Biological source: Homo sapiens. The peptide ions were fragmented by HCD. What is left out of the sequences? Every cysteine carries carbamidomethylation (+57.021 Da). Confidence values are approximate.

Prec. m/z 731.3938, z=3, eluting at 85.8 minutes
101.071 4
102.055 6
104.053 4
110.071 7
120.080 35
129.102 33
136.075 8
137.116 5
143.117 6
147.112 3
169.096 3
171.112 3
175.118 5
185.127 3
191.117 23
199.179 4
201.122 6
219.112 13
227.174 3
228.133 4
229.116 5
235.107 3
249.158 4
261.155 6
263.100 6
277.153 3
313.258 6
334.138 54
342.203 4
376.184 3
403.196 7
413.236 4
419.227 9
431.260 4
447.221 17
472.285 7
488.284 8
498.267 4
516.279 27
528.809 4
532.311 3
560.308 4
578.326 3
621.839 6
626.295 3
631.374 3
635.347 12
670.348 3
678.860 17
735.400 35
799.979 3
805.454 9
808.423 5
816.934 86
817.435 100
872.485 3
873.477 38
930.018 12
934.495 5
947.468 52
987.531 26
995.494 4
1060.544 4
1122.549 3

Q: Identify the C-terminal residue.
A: Arginine, symbol R.

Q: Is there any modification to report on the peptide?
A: No, there is none to report.

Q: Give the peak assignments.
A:
817.435  y14^2+i
816.934  y14^2
334.138  b3
873.477  y15^2
120.080  imm. F
735.400  y13^2
987.531  y17^2
191.117  a2
447.221  b4
678.860  y12^2
219.112  b2
930.018  y16^2
419.227  a4
136.075  imm. Y
472.285  y4
201.122  internal-SL
102.055  imm. E
263.100  internal-FD
621.839  y11^2
229.116  internal-DL
175.118  y1
808.423  y14-NH3^2
560.308  b5
199.179  internal-LI-CO
249.158  internal-IY-CO
528.809  y9^2
342.203  internal-DLI
228.133  y4-NH3^2
532.311  a5
376.184  internal-FDL
227.174  internal-LI
235.107  internal-FD-CO
277.153  internal-IY
670.348  y12-NH3^2

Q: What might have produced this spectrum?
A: AFDLIYLNGESLVREPLSR (prob. 0.99)